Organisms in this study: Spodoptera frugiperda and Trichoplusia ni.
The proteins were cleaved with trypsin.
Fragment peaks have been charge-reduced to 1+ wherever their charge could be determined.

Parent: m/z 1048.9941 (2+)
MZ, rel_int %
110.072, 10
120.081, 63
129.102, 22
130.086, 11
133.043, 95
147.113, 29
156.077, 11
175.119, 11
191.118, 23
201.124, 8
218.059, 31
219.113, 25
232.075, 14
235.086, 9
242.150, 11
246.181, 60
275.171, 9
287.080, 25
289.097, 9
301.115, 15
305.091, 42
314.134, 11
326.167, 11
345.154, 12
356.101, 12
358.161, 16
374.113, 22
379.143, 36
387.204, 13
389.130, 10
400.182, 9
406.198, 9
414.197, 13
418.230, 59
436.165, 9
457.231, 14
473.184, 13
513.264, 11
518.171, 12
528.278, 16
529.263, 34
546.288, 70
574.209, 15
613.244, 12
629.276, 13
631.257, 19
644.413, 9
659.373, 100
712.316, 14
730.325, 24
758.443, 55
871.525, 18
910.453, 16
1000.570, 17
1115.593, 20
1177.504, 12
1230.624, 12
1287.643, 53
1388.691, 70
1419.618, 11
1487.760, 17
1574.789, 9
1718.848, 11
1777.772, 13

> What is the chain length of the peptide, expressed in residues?
20 amino acid residues.

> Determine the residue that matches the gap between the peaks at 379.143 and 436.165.
Measured gap 57.022 versus residue mass 57.021: a match to glycine (G).

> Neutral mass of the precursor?
2095.974 Da, i.e. (m/z − 1.00728) × 2.

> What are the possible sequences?
1. FAC[Carbamidomethyl]GSSVTGDDEIVIQGDVK | 99%

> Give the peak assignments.
y1 +K: 147.113
y2 +V: 246.181
y4 +GD: 418.230
y5 +Q: 546.288
y6 +I: 659.373
y7 +V: 758.443
y8 +I: 871.525
y9 +E: 1000.570
y10 +D: 1115.593
y11 +D: 1230.624
y12 +G: 1287.643
y13 +T: 1388.691
y14 +V: 1487.760
y15 +S: 1574.789
y17 +GS: 1718.848
b2 +FA: 219.113
b3 +C[Carbamidomethyl]: 379.143
b4 +G: 436.165
y1-H2O: 129.102
y1-NH3: 130.086
y5-H2O: 528.278
y5-NH3: 529.263
a2: 191.118
int. VT: 201.124
int. C[Carbamidomethyl]G: 218.059
int. AC[Carbamidomethyl]: 232.075
int. IQ: 242.150
int. C[Carbamidomethyl]GS-H2O: 287.080
int. AC[Carbamidomethyl]G: 289.097
int. QGD: 301.115
int. C[Carbamidomethyl]GS: 305.091
int. DEI: 358.161
int. TGDD: 389.130
int. QGDV: 400.182
int. IQGD: 414.197
int. DEIV: 457.231
int. DDEI: 473.184
Imm-F: 120.081
Imm-C(cam): 133.043

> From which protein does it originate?
Density-regulated protein (LOC118268748, A0A2H1V3F2, Spodoptera frugiperda), residues 131 to 150 (not unique: other genes encoding it, 1).

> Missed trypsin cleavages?
Missed cleavages: none.

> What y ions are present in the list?
y1, y2, y4, y5, y6, y7, y8, y9, y10, y11, y12, y13, y14, y15 and y17.

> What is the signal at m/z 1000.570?
At m/z 1000.570 the ion is y9, which denotes the last 9 residues (EIVIQGDVK), charge 1+.